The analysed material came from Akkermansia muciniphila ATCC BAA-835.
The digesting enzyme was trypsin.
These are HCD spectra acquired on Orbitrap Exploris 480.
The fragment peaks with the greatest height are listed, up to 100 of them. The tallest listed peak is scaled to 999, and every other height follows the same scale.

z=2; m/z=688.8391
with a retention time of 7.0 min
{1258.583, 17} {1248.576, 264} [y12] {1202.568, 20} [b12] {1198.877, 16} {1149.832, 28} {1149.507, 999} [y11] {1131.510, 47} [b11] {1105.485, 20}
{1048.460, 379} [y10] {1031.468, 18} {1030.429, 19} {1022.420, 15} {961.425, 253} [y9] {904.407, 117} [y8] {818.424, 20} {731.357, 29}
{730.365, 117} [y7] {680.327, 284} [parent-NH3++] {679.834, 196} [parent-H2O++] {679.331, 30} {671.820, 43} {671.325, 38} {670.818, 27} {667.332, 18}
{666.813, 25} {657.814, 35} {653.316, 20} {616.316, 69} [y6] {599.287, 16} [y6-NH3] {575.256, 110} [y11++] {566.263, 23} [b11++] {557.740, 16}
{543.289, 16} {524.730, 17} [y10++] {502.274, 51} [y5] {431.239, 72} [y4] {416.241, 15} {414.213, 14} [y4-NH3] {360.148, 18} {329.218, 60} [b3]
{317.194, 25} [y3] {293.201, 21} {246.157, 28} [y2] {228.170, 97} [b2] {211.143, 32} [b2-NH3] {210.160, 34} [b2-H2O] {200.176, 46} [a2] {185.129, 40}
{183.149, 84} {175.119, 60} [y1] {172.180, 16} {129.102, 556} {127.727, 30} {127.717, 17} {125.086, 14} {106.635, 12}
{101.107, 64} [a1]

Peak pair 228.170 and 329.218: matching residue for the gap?
Measured gap 101.048 versus residue mass 101.048: a match to threonine (T).

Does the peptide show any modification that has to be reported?
Yes. Modification list: propionamide on C6.

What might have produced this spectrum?
KVTSGC[Propionamide]NNANAAR [90%]